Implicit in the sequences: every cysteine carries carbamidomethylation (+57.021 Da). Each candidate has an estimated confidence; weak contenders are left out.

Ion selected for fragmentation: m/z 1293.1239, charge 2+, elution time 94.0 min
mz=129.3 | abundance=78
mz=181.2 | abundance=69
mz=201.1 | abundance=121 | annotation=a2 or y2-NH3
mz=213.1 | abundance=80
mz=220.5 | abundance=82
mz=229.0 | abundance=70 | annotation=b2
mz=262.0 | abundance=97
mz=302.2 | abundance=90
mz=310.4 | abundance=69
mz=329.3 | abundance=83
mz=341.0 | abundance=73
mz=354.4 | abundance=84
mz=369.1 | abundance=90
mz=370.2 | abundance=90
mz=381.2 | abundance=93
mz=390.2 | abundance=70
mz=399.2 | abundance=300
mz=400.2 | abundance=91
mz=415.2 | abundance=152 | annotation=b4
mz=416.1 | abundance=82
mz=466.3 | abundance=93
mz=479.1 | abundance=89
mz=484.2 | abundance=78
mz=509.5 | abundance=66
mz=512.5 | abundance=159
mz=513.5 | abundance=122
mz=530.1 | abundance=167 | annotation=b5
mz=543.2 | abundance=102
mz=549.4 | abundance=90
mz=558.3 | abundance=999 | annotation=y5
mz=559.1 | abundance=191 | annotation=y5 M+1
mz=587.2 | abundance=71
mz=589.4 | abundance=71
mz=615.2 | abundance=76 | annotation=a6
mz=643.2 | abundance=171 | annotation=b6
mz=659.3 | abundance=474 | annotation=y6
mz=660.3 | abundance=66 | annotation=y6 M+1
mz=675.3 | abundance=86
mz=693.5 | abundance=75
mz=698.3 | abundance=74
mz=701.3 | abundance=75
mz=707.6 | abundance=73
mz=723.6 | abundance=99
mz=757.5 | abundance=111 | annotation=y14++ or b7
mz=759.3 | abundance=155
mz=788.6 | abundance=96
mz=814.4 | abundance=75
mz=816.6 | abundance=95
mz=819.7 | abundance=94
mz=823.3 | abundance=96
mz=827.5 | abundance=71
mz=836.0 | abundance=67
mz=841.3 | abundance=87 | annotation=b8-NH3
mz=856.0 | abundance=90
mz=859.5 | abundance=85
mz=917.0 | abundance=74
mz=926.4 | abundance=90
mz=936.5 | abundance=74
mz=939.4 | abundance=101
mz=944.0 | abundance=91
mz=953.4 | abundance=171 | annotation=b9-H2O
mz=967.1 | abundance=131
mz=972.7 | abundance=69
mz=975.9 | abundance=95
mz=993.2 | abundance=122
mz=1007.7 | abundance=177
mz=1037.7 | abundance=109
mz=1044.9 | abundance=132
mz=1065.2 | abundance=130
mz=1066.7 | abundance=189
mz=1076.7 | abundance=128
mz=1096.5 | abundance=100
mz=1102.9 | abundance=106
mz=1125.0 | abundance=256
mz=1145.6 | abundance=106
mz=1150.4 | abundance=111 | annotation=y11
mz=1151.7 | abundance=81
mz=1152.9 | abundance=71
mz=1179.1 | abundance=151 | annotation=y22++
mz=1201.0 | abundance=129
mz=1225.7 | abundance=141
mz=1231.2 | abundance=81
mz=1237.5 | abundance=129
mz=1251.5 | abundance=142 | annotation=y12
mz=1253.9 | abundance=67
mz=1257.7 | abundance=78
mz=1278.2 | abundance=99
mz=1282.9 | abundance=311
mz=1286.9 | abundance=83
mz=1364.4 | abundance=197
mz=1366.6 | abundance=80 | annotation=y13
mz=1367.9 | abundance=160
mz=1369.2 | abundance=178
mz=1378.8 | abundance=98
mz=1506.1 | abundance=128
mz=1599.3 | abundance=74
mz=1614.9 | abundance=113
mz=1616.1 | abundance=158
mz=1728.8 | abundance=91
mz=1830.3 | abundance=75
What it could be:
1) MPSVDINTITFDTGSFTVTPDQAK 99%
Calculated monoisotopic mass: 2584.2367 Da | Precursor mass error: -1.3 ppm | Explained intensity: 28% | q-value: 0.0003 | Observed mass: 2584.233 Da

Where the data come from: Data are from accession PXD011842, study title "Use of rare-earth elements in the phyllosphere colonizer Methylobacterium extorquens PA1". Sampled organism(s): Methylorubrum extorquens PA1. Recorded for this sample: strain: PA1; material: bacterial cells; setting: in planta (Arabidopsis thaliana phyllosphere). Digestion protease: trypsin. Recorded with HCD fragmentation (instrument: Orbitrap Fusion). MS2 resolution: low (0.5 m/z tolerance).